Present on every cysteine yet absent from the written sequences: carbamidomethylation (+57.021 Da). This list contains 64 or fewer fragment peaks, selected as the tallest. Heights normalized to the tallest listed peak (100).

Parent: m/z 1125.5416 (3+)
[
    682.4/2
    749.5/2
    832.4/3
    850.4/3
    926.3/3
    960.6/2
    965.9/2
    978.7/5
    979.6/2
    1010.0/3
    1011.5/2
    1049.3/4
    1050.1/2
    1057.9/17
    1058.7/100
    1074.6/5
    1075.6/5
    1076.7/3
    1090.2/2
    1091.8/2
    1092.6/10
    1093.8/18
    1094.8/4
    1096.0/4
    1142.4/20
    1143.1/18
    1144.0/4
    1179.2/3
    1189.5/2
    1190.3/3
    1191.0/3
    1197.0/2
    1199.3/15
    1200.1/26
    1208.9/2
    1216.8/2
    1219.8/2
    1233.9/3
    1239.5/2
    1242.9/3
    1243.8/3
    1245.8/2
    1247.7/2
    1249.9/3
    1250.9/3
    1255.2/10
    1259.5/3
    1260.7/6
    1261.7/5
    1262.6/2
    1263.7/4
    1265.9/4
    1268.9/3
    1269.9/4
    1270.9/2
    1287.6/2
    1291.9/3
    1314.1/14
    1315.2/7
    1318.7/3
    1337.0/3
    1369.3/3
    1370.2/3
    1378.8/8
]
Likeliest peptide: EVDYLETQNPAPPCVEVDEVLMEKQAATAK - 0.90
Elemental formula: C145H232N36O52S2
Precursor error: -0.8 ppm
Explained intensity: 33%
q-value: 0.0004
Protein: Olfactomedin-like protein 3 (OLFML3, Q25C36)
Observed mass: 3373.603 Da
Order not fixed by the main ion series: E1-E6, P10-A11, P12-V20, L21-K30
Fragment assignments:
749.5,b6
850.4,b7
978.7,b8
979.6,b8+i
1057.9,y19^2
1074.6,b9-H2O
1092.6,b9
1093.8,y20^2 or b19^2
1142.4,y21^2
1143.1,b20^2
1199.3,y22^2
1260.7,b11
1261.7,b11+i
1314.1,y24^2

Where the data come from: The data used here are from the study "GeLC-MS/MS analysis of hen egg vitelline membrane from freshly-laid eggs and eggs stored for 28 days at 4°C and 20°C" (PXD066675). Derived from Gallus gallus. Recorded for this sample: strain: Lohmann Tradition laying hens; material: egg vitelline membrane; time: 0 days (freshly laid); treatment: none (freshly laid). Proteolysis: trypsin. Analysis was carried out on LTQ Orbitrap Velos. Fragments were measured at unit resolution, so match them within 0.5 m/z.